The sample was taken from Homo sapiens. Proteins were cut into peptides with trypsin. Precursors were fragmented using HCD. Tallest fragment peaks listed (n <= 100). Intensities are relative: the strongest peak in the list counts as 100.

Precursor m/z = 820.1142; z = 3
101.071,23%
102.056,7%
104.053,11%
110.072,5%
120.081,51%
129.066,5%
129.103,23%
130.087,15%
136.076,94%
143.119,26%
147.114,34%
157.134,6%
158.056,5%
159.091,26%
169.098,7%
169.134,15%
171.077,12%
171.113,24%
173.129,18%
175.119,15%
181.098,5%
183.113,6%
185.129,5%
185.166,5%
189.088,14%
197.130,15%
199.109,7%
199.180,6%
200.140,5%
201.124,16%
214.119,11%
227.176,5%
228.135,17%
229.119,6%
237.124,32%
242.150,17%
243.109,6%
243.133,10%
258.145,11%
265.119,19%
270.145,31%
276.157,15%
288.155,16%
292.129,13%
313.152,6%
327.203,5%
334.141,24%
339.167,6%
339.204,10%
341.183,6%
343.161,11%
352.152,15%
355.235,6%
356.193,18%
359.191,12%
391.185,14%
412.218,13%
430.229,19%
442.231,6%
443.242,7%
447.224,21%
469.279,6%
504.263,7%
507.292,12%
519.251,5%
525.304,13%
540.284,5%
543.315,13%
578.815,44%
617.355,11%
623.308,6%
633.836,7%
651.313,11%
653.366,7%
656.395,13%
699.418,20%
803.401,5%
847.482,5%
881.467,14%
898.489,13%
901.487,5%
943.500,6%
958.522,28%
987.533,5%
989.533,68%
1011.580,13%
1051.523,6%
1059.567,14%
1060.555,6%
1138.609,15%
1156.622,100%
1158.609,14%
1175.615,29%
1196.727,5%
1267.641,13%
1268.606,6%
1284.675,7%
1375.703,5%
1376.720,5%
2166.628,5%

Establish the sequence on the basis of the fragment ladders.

Charge 3+ and m/z 820.1142 put the neutral mass of the precursor at 2457.321 Da.

y-ion ladder, read starting at the C-terminus, from H2O plus a proton (19.018):
y1 147.114: +128.096 = K
y2 276.157: +129.043 = E
y3 391.185: +115.028 = D
y4 504.263: +113.078 = L/I
y5 617.355: +113.092 = L/I
y 901.487: +284.132 = a gap consistent with F + H
y 958.522: +57.035 = G
y 1059.567: +101.045 = T
y 1156.622: +97.055 = P
y 1284.675: +128.053 = Q
Step from the final y ion to the whole peptide (MH+): 1173.65 = a gap, not read here

b ladder (N-terminus first), start = proton (1.007):
b2 189.088: +188.081 = a gap consistent with G + M, or S + T
b3 288.155: +99.067 = V
b4 359.191: +71.036 = A
b5 430.229: +71.038 = A
b6 543.315: +113.086 = L/I
b7 656.395: +113.080 = L/I
b9 898.489: +242.094 = a gap consistent with N + Q
b10 1011.580: +113.091 = L/I

Joining the ladders at b 1011.580 and y 1284.675: 163.08 = Y

Result: {188.081}VAALL{242.094}LYQPTG{284.132}LLDEK, incomplete where a mass is shown. Read L as L or I.

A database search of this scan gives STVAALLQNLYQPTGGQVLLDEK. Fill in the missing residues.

188.081 = ST (calculated 188.080)
242.094 = QN (calculated 242.102)
284.132 = GQV (calculated 284.148)
Whole peptide: calculated 2457.312 Da, measured 2457.321.

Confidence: 0.99
Identified fragments:
imm Q	101.071
imm E	102.056
y1-H2O	129.103
y1-NH3	130.087
imm Y	136.076
internal VA-CO	143.119
y1	147.114
internal AL-CO	157.134
b2-H2O	171.077
internal VA	171.113
internal TV-CO	173.129
internal PT-H2O	181.098
internal TV-H2O	183.113
internal AL	185.129
b2	189.088
internal PT	199.109
internal LL-CO	199.180
internal NL-CO	200.140
internal TV	201.124
internal LL	227.176
internal NL	228.135
internal LD	229.119
internal LQ	242.150
internal QN	243.109
y2-H2O	258.145
b3-H2O	270.145
y2	276.157
b3	288.155
internal YQ	292.129
internal PTGG	313.152
b4-H2O	341.183
internal LLQ	355.235
internal LQN	356.193
b4	359.191
y3	391.185
b5-H2O	412.218
b5	430.229
internal LLQN	469.279
y4	504.263
b6-H2O	525.304
b6	543.315
y11(2+)	578.815
y5	617.355
y12-H2O(2+)	633.836
b7	656.395
b9-NH3	881.467
b9	898.489
y8	901.487
y9	958.522
b10	1011.580
y10	1059.567
y11-H2O	1138.609
y11	1156.622
y12-NH3	1267.641
y12	1284.675